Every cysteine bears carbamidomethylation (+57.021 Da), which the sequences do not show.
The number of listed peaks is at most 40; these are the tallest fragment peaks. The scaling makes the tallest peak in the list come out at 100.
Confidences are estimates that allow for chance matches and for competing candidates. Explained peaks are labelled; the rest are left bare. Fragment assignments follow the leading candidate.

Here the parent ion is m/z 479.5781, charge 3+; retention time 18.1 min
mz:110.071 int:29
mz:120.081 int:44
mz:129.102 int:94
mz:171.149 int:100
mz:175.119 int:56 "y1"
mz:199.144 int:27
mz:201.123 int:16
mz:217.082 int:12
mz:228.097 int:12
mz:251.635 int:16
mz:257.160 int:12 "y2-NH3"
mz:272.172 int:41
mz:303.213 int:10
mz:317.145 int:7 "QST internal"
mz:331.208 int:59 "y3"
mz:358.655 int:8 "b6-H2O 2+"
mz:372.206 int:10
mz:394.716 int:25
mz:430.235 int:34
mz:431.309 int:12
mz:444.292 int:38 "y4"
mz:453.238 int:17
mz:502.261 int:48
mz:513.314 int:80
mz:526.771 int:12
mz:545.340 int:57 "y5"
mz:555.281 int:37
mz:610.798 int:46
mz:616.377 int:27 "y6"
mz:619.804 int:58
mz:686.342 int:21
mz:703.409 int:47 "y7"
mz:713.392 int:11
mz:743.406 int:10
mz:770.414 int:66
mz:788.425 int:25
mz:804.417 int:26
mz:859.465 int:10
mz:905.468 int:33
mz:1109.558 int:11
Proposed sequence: KCEQSTSATLGVR
Posterior probability: 99%
Mods: only the fixed ones
Molecular formula: C57H101N19O22S
Calculated monoisotopic mass: 1435.7089 Da
Explained intensity: 24%
Backbone bonds with an ion: 6 of 12
From protein: Inositol hexakisphosphate kinase 1 (IP6K1, Q92551)
Protein positions: 247-259
Precursor neutral mass: 1435.712 Da

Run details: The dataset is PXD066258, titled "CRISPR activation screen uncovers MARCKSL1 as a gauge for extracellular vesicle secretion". Taxon: Homo sapiens. Digestion of the proteins employed trypsin. How were the ions fragmented? By HCD.